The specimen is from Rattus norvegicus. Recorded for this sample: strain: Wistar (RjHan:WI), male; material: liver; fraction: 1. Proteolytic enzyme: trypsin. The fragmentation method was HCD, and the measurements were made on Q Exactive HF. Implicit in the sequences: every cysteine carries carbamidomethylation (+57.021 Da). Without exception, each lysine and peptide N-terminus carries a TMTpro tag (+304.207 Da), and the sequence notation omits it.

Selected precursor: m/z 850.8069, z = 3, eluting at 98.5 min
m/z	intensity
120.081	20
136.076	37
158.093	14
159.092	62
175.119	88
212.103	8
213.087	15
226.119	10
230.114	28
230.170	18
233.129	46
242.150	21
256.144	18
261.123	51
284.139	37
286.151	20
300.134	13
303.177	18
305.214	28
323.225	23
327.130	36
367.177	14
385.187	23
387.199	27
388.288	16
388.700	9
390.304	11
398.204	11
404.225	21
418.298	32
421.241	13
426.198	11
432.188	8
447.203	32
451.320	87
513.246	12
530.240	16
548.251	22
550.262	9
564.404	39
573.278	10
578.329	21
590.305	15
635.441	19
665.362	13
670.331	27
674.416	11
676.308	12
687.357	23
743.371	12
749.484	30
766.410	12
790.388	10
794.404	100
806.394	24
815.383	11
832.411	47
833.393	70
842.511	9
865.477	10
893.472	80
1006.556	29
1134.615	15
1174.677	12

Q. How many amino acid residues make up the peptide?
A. Residues: 17.

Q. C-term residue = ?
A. Lysine, K.

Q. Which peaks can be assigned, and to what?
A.
mz,ion
451.320,y1
564.404,y2
635.441,y3
749.484,y4
1174.677,y8
418.298,b1
578.329,b2
665.362,b3
794.404,b4
893.472,b5
1006.556,b6
1134.615,b7
390.304,a1
766.410,a4
865.477,a5
327.130,PDN internal
426.198,PDNV internal
305.214,intact tag

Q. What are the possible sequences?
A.
  ICSEVLQLEPDNVNALK 99%

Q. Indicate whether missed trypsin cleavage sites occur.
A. No missed cleavages.